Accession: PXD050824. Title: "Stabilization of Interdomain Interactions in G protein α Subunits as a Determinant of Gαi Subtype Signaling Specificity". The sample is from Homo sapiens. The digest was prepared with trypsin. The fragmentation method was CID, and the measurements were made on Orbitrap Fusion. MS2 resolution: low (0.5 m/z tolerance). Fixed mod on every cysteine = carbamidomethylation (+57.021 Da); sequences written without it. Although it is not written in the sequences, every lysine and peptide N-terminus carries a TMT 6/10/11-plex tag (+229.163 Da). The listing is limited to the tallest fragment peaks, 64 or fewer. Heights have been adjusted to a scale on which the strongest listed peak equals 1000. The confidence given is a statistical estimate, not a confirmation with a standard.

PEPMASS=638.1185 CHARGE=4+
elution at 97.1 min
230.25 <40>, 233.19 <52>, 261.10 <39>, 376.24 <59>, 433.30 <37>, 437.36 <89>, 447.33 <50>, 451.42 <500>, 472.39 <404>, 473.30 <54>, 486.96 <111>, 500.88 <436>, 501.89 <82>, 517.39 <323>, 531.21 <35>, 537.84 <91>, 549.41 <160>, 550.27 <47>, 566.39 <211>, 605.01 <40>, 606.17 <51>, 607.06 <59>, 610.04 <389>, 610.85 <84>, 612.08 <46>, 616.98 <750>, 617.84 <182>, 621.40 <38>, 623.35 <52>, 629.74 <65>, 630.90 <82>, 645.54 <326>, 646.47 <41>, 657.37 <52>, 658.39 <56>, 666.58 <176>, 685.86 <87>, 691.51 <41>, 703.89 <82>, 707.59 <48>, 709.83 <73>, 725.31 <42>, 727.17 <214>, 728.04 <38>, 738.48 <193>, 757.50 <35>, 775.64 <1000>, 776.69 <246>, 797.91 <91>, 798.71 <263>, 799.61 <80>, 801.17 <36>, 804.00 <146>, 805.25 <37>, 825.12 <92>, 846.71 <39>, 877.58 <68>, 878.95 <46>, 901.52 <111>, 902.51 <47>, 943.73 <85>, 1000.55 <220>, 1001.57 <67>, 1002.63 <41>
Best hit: RPMASEVPYASGMPIKK, 99%
Chemical formula: C106[13C]12H196N25[15N]3O29S2 | Monoisotopic mass: 2548.4478 Da | Error: -1.1 ppm | Explained intensity: 61% | Bonds covered: 10 of 16 | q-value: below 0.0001
Ions assigned: 376.24 y1, 451.42 b6^2+, 472.39 y4^2+, 500.88 b7^2+, 517.39 y10^3+, 537.84 y5^2+, 549.41 b8^2+, 566.39 y6^2+, 610.04 y7^2+, 630.90 b9^2+, 645.54 y8^2+, 666.58 b10^2+, 709.83 b11^2+, 727.17 y9^2+, 738.48 b12^2+, 775.64 y10^2+, 804.00 b13^2+, 825.12 y11^2+, 846.71 y3, 901.52 b6, 902.51 b6 iso1, 943.73 y4, 1000.55 b7, 1001.57 b7 iso1